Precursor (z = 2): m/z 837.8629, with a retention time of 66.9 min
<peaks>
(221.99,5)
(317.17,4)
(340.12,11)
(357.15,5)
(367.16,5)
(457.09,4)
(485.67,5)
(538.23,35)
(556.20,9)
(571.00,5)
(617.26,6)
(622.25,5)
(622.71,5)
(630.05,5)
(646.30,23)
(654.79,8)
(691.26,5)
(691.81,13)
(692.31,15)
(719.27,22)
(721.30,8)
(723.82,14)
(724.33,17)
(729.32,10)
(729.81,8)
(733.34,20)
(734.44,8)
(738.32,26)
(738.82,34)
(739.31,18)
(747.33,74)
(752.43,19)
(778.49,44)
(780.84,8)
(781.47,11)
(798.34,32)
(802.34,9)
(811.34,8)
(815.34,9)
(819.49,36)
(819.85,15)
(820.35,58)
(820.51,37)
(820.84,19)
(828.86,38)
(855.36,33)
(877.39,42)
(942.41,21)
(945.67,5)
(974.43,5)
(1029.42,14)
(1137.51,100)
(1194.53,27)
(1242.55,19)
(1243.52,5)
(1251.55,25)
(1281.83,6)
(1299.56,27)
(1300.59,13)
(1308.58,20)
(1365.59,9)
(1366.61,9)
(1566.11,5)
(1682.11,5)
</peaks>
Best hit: GGNFGGRSSGPYGGGGQY
Estimated confidence: 99%
Runners-up: none
Mods: none
Chemical formula: C71H99N23O25
Order not fixed by the main ion series: G6-R7
Fragment assignments: 1137.51 b12, 747.33 b17++, 820.35 b9, 877.39 b10, 828.86 precursor-H2O++, 538.23 y6, 738.82 b17-NH3++, 855.36 y9, 798.34 y8, 1194.53 b13, 1299.56 y14, 738.32 b17-H2O++, 1251.55 b14, 646.30 b7, 942.41 y10, 733.34 b8, 1308.58 b15, 1242.55 y13, 1029.42 y11, 723.82 y15++, 1365.59 b16, 654.79 b15++, 780.84 y16++, 617.26 b14-H2O++, 974.43 b11, 367.16 y3

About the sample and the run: The sample material stems from Homo sapiens. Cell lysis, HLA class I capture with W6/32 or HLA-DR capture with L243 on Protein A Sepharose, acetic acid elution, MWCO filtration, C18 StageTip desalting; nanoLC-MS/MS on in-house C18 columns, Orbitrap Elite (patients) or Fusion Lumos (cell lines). Sample conditions: material: peripheral blood mononuclear cells; clinical group: acute myeloid leukemia; extract: HLA-bound peptides (immunoprecipitation). The peptides were measured without protease digestion. Note that fragmentation was by CID.